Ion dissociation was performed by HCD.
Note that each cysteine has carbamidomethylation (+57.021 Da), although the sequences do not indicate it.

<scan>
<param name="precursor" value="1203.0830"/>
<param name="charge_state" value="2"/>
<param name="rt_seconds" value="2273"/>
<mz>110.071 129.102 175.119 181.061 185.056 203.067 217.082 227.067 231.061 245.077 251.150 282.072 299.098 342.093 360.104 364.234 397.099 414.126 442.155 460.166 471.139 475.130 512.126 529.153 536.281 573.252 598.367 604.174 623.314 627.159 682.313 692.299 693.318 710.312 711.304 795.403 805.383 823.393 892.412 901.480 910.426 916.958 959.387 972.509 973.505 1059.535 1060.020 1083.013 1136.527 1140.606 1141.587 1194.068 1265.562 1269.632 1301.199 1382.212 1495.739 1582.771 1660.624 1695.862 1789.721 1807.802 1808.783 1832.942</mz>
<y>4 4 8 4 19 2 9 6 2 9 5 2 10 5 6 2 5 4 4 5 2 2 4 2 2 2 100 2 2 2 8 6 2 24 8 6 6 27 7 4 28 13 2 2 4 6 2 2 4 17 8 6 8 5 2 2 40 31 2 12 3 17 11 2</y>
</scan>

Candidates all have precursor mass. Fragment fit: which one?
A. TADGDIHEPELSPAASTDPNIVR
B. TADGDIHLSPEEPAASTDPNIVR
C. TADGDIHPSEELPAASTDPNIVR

B fits best. The b and y ion matches total 15 for A, 21 for B and 15 for C.

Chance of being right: 99%
Fragment assignments: immonium H = 110.071, y(1) = 175.119, internal TD = 217.082, internal IH = 251.150, internal IHL = 364.234, b(5)-H2O = 442.155, b(5) = 460.166, b(6) = 573.252, y(5) = 598.367, a(7) = 682.313, b(7)-H2O = 692.299, b(7) = 710.312, a(8) = 795.403, b(8)-H2O = 805.383, b(8) = 823.393, b(9)-H2O = 892.412, y(8) = 901.480, b(9) = 910.426, y(17)^2 = 916.958, y(9) = 972.509, y(18)^2 = 973.505, y(20)^2 = 1059.535, b(11) = 1136.527, y(11) = 1140.606, parent-H2O^2 = 1194.068, b(12) = 1265.562, y(12) = 1269.632, y(14) = 1495.739, y(15) = 1582.771, y(16) = 1695.862, b(18) = 1807.802, y(17) = 1832.942